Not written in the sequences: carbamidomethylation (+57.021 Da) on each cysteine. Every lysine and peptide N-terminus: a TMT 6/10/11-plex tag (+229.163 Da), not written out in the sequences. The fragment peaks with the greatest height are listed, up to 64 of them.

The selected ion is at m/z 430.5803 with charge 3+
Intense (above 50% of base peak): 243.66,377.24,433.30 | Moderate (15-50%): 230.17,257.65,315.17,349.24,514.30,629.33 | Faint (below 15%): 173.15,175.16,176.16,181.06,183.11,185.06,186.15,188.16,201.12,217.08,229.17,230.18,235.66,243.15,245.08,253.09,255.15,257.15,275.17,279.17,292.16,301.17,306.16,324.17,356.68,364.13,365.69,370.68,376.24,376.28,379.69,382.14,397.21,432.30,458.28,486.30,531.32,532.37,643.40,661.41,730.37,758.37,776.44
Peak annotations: 433.30: y2, 377.24: b1, 315.17: b3 2+, 230.17: intact tag, 257.65: b2 2+, 349.24: a1, 629.33: b3, 514.30: b2, 532.37: y3, 376.28: y1, 486.30: a2, 379.69: b4 2+, 217.08: int(DE-CO), 253.09: int(HD), 245.08: int(DE), 758.37: b4, 661.41: y4, 730.37: a4, 643.40: y4-H2O, 370.68: b4-H2O 2+, 306.16: b3-H2O 2+, 776.44: y5, 364.13: int(HDE-H2O), 382.14: int(HDE)
Possible identities:
1) FHDEVGK	near certain
Mass error: +0.7 ppm; Matched intensity: 68%; Backbone bonds with an ion: 6 of 6; Stretches of unproven order: none

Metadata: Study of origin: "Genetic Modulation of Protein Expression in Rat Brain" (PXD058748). Biological source: Rattus norvegicus. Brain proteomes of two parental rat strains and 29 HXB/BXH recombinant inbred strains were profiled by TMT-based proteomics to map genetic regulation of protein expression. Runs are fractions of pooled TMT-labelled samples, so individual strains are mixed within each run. Sample conditions: material: whole brain. Protease: trypsin. Instrument used: Orbitrap Fusion. Fragmentation used: HCD.